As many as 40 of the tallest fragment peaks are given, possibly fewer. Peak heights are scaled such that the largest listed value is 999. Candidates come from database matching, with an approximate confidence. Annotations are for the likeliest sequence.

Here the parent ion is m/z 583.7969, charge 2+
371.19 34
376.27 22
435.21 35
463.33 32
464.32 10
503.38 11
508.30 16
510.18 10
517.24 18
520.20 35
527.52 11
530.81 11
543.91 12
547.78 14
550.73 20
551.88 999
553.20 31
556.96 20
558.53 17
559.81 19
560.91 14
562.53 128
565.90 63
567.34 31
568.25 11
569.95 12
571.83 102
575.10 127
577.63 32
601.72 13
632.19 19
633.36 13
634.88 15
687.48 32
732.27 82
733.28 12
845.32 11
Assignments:
435.21	y3
575.10	precursor-H2O^2
732.27	b4
733.28	b4 13C
Possible peptides:
1) [TMT6plex]-MQQDLM[Oxidation]R (confidence 0.90)
Calculated monoisotopic mass: 1165.5787 Da; Precursor mass error: +0.5 ppm; Explained intensity: 12%; Bonds covered: 1 of 6; From protein: Collectin-12 (COLEC12, Q5KU26); Observed mass: 1165.579 Da; Order taken from the database: M1-D4, L5-R7

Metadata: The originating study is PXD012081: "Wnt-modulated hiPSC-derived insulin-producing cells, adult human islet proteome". Species: Homo sapiens. Conditions of this sample: run type: fraction series; material: hiPSC-derived pancreatic endocrine cells and adult pancreatic islets (mixed in TMT pool); extract: basic pH reversed-phase peptide fraction. For digestion, trypsin was used. Instrument: Orbitrap Fusion, CID. The fragment scans are low resolution (about ±0.5 m/z).